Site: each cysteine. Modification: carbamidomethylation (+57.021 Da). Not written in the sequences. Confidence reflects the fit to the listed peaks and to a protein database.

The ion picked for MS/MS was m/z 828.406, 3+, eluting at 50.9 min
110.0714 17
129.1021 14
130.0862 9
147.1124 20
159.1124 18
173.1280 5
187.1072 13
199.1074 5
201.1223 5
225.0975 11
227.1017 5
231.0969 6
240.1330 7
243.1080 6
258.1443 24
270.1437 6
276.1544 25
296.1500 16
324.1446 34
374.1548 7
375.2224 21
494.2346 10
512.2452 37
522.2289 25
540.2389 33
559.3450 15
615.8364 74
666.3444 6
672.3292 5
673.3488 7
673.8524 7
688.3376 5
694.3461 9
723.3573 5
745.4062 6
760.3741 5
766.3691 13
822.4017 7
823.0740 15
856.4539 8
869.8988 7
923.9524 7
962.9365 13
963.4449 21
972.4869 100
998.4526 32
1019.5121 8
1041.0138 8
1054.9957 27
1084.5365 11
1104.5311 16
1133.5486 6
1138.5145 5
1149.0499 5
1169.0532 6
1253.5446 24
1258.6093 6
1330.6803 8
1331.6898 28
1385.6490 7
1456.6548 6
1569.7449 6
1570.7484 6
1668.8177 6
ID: SVESHPTWVDDTRIDADAIVEK [almost certain]
Mods: none
Theoretical neutral mass: 2482.1976 Da
Intensity explained: 74%
Cleavages seen: 14 of 21
Source protein: Early estrogen-induced gene 1 protein (EEIG1, Q5T9C2)
Position in protein: 311-332
Species: Homo sapiens
Precursor neutral mass: 2482.196 Da
Stretches of unproven order: S1-V2, T7-V9, T12-D15, A16-D17
What each peak is:
110.0714 17 immonium H
129.1021 14 y1-H2O
130.0862 9 y1-NH3
147.1124 20 y1
159.1124 18 a2
173.1280 5 none
187.1072 13 b2
199.1074 5 internal-PT
201.1223 5 none
225.0975 11 internal-SH
227.1017 5 none
231.0969 6 none
240.1330 7 none
243.1080 6 none
258.1443 24 y2-H2O
270.1437 6 none
276.1544 25 y2
296.1500 16 none
324.1446 34 none
374.1548 7 none
375.2224 21 y3
494.2346 10 none
512.2452 37 b9++
522.2289 25 b5-H2O
540.2389 33 b5
559.3450 15 y5
615.8364 74 y11++
666.3444 6 none
672.3292 5 none
673.3488 7 y12++
673.8524 7 y12++ 13C
688.3376 5 none
694.3461 9 none
723.3573 5 y19+++
745.4062 6 y7
760.3741 5 none
766.3691 13 y20+++
822.4017 7 p-H2O+++
823.0740 15 none
856.4539 8 none
869.8988 7 b15++
923.9524 7 y16++
962.9365 13 b17++
963.4449 21 b17++ 13C
972.4869 100 y17++
998.4526 32 b18++
1019.5121 8 none
1041.0138 8 y18++
1054.9957 27 b19++
1084.5365 11 y19++
1104.5311 16 b20++
1133.5486 6 none
1138.5145 5 b10
1149.0499 5 y20++
1169.0532 6 b21++
1253.5446 24 b11
1258.6093 6 none
1330.6803 8 none
1331.6898 28 none
1385.6490 7 none
1456.6548 6 none
1569.7449 6 none
1570.7484 6 none
1668.8177 6 none

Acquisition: The analysed material came from Homo sapiens. Precursors were fragmented using HCD.